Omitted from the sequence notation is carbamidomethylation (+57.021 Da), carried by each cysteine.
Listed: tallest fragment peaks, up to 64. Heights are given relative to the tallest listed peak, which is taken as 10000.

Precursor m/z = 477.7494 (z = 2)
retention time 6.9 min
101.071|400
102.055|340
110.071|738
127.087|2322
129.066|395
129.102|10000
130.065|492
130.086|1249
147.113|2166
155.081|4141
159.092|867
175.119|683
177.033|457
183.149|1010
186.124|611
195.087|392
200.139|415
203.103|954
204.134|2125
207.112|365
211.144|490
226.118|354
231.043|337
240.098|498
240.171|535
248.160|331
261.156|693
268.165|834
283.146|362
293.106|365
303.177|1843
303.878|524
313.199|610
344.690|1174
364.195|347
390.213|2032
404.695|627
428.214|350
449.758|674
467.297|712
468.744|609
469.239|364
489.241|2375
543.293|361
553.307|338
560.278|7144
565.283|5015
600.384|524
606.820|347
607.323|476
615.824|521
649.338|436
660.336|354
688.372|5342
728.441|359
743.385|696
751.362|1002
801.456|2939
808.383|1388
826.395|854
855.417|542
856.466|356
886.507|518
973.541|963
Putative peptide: VGRHDWGK
Estimated confidence: 0.99
PTMs: none; Calculated mass: 953.4831 Da; Precursor mass error: +1.2 ppm; Bond coverage: 5 of 7; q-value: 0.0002; From protein: Integrin beta-1-binding protein 2 (ITGB1BP2, Q9UKP3); Residues: 205-212; Order not shown by the fragments: G2-R3, H4-D5
Annotation: 110.071 = imm. H, 129.102 = a2, 130.086 = y1-17, 147.113 = y1, 159.092 = imm. W, 186.124 = y2-18, 204.134 = y2, 283.146 = b5(2+), 313.199 = b3, 390.213 = y3, 404.695 = b7(2+), 428.214 = y7(2+), 468.744 = parent-18(2+), 469.239 = parent-17(2+), 565.283 = b5, 751.362 = b6, 808.383 = b7, 855.417 = y7

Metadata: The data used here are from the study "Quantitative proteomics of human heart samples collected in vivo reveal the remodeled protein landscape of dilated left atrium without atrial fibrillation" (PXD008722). Source species: Homo sapiens. Deep label-free proteomics of cardiac biopsies taken during mitral valve surgery from patients with mitral valve regurgitation and dilated left atrium but no atrial fibrillation, comparing right atrium, left atrium and left ventricle. These runs cover only right atrial biopsies from three individuals, each pre-fractionated into 12 high-pH fractions. Experimental condition: material: right atrium biopsy; clinical group: mitral valve regurgitation; fraction: 1. Digestion of the proteins employed trypsin. Data were collected with HCD fragmentation on Q Exactive.